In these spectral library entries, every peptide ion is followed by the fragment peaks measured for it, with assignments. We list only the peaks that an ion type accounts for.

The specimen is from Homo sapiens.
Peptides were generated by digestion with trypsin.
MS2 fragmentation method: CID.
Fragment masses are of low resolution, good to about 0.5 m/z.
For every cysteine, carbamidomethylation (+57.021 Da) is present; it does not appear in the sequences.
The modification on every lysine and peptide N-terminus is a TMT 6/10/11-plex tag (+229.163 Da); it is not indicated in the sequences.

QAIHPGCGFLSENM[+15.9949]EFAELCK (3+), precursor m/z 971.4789
376.18	35	y1
536.17	42	y2
542.19	35	b3
649.23	40	y3
679.27	100	b4
680.17	29	b4 isotope
778.25	54	y4
849.35	60	y5
850.25	33	y5 isotope
894.67	29	b14++
958.93	30	b15++
960.49	30	y14++
1032.85	40	b16++
1068.42	38	b17++
1117.99	85	y17++
1132.60	27	b18++
Estimated confidence: secure

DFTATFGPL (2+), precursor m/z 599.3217
229.10	49	y2
268.11	8	y3-H2O
269.04	9	y3-NH3
286.08	27	y3
433.15	51	y4
474.23	17	b2-H2O
492.19	8	b2
590.34	100	precursor-H2O++
593.23	16	b3
664.22	23	b4
765.19	54	b5
912.32	57	b6
913.29	11	b6 isotope
969.28	71	b7
970.45	17	b7 isotope
Estimated confidence: secure

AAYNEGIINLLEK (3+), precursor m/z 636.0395
366.16	8	y4++
376.22	75	y1
377.25	10	y1 isotope
474.70	25	b7++
487.23	14	y2-H2O
505.19	92	y2
506.17	22	y2 isotope
531.36	21	b8++
588.12	14	b9++
600.28	14	y3-H2O
618.19	97	y3
619.24	28	y3 isotope
630.11	8	precursor-H2O+++
644.91	100	b10++
701.44	94	b11++
731.33	9	y4
835.29	10	b6
845.34	11	y5
948.36	19	b7
1061.69	12	b8
Estimated confidence: secure

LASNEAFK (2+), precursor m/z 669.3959
343.27	22	b1
376.27	61	y1
377.22	22	y1 isotope
414.27	13	b2
523.25	11	y2
594.38	29	y3
660.76	100	precursor-H2O++
744.33	20	b5
924.37	16	y6
962.61	34	b7
995.37	31	y7
Estimated confidence: probable